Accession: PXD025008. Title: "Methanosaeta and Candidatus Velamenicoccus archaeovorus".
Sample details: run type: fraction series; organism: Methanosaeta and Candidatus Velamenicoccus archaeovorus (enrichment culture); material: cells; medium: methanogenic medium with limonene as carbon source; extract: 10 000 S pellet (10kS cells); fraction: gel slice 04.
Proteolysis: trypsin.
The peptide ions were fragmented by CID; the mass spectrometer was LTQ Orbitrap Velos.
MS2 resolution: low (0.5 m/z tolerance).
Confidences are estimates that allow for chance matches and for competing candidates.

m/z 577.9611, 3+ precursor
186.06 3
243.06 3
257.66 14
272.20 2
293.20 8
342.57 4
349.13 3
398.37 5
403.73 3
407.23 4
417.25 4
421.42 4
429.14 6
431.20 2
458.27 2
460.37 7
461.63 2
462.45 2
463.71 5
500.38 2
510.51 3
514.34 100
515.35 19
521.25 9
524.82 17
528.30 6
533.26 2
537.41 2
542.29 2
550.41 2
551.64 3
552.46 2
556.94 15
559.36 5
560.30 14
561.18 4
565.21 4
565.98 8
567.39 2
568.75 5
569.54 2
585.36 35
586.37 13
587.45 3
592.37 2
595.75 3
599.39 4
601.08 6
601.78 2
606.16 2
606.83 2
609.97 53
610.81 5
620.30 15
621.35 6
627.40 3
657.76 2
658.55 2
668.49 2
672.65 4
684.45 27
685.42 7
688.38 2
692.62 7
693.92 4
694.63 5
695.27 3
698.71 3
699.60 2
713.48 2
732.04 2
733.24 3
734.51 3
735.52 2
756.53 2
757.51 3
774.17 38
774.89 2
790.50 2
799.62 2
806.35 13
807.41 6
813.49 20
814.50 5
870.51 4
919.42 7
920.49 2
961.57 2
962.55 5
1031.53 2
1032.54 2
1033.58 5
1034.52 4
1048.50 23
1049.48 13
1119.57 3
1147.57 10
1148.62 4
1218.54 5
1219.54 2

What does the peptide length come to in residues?
15 residues long.

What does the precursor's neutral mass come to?
1730.861 Da. Working: subtract the proton mass 1.00728 from the m/z, then multiply by 3.

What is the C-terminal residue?
R (arginine).

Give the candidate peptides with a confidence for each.
GQYGDVWLEVAPLER (99%)

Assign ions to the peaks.
b2 186.06, y4(2+) 257.66, b3 349.13, b7(2+) 403.73, y7(2+) 407.23, y3 417.25, y4 514.34, y4 isotope 515.35, b5 521.25, b9(2+) 524.82, y9(2+) 556.94, y5-H2O 567.39, y5 585.36, y5 isotope 586.37, b11(2+) 609.97, b6 620.30, b6 isotope 621.35, y6 684.45, y6 isotope 685.42, y13(2+) 774.17, b7 806.35, b7 isotope 807.41, y7 813.49, y7 isotope 814.50, b8 919.42, b8 isotope 920.49, b9 1048.50, b9 isotope 1049.48, b10 1147.57, b10 isotope 1148.62, b11 1218.54, b11 isotope 1219.54

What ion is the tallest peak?
What appears at m/z 514.34 is y4, namely the last 4 residues (PLER), charge 1+.

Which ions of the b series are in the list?
b2, b3, b5, b6, b7, b8, b9, b10 and b11.